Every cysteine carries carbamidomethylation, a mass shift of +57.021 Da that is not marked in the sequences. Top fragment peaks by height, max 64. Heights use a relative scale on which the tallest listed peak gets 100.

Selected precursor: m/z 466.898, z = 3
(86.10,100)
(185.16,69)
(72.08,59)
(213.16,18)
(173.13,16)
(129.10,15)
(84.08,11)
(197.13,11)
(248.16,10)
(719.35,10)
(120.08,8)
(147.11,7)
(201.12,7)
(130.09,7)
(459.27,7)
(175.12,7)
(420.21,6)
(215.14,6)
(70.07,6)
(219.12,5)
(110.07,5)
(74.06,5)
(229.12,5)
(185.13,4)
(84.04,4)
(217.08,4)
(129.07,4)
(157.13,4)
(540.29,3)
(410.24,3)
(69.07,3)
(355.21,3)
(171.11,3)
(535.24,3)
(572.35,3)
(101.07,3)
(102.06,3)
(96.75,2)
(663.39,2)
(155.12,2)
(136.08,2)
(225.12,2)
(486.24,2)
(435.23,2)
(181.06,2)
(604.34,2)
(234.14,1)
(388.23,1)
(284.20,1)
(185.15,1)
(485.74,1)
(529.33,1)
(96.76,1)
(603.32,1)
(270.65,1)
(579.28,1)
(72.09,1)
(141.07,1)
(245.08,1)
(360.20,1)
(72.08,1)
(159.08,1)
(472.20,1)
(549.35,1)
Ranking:
* EIADTCHLAVNR | 0.99
Mods: only the fixed ones | Chemical formula: C57H95N19O20S | From protein: Deoxyhypusine hydroxylase (TRIADDRAFT_18390, B3RM40) | Stretches of unproven order: E1-D4, V10-N11
Labelled peaks:
- 175.12: y1
- 388.23: y3
- 459.27: y4
- 572.35: y5
- 355.21: y6^2
- 435.23: y7^2
- 485.74: y8^2
- 225.12: b2-18
- 102.06: a1
- 215.14: a2
- 157.13: int. IA-28
- 171.11: int. AV
- 185.13: int. IA
- 217.08: int. DT
- 284.20: int. LAV
- 72.08: imm. V
- 74.06: imm. T
- 84.04: imm. E-18
- 86.10: imm. L/I
- 110.07: imm. H
- 486.24: y8^2 iso1

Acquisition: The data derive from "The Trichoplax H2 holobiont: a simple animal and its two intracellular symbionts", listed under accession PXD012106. The biological source of the sample is Trichoplax sp. H2. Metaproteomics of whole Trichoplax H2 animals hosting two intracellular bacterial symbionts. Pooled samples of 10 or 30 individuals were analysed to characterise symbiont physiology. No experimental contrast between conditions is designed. Sample details: material: whole animals. Proteins were proteolysed with trypsin. Instrument used: Q Exactive. Fragmentation used: HCD.